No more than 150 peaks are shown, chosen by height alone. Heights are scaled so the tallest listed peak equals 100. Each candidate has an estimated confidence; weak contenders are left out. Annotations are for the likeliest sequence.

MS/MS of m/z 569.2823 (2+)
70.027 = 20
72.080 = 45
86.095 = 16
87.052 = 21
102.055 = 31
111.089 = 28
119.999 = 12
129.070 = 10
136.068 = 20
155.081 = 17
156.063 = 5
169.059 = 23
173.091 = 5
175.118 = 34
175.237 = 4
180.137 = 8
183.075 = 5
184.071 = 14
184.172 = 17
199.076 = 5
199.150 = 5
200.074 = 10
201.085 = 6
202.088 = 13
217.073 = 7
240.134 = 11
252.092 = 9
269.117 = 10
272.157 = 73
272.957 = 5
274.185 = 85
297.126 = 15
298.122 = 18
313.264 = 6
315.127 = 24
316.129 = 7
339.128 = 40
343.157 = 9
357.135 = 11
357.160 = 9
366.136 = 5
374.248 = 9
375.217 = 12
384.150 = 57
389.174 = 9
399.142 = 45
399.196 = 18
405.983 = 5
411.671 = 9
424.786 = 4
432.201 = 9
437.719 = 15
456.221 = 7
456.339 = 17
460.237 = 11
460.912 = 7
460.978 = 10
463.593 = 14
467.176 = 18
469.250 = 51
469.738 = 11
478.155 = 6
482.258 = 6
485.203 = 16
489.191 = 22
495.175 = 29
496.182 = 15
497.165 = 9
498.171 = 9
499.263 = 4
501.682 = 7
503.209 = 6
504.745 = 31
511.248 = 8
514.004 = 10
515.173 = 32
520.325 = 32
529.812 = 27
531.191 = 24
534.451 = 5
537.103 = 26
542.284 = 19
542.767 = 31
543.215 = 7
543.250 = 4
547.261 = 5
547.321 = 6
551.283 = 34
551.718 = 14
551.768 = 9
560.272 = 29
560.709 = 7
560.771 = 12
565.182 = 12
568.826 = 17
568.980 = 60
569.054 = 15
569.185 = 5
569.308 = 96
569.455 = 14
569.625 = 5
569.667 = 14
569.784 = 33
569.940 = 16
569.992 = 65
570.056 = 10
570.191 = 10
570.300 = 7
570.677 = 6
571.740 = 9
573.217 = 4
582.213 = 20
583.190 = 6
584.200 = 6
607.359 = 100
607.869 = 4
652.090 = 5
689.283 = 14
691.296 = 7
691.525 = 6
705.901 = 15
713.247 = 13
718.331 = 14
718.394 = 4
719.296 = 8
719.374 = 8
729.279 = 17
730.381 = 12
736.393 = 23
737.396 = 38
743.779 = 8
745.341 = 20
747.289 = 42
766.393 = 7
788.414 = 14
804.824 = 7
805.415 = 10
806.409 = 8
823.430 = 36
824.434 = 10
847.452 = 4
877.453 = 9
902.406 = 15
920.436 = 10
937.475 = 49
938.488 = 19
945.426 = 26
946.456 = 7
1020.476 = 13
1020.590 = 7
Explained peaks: 175.118 = y1 +R | 274.185 = y2 +V | 520.325 = y4 +FV | 607.359 = y5 +S | 736.393 = y6 +E | 823.430 = y7 +S | 937.475 = y8 +N | 469.250 = y8²⁺ | 201.085 = b2 +EA | 315.127 = b3 +N | 718.394 = y6-H2O | 719.374 = y6-NH3 | 805.415 = y7-H2O | 920.436 = y8-NH3 | 460.237 = y8-H2O²⁺ | 183.075 = b2-H2O | 384.150 = b4-H2O | 747.289 = b7-H2O | 945.426 = b9-H2O | 102.055 = a1 | 173.091 = a2 | 560.272 = precursor-H2O²⁺ | 72.080 = V immonium | 316.129 = b3 isotope | 560.771 = precursor-H2O²⁺ isotope | 824.434 = y7 isotope
Peptide matches:
  EANSESFVVR (99%)
Mods: none; Calculated monoisotopic mass: 1136.5462 Da; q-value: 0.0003; Order taken from the database: E1-A2, F7-V8

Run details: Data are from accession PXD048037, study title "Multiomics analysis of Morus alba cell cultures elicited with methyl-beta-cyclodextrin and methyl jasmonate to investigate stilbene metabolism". The origin of the sample is Morus alba. Sample conditions: material: suspension culture cells; extract: total protein, phenol extraction, tryptic digest. Protease for the digest: trypsin. Note that the data were acquired on 6550 iFunnel Q-TOF LC/MS with CID fragmentation.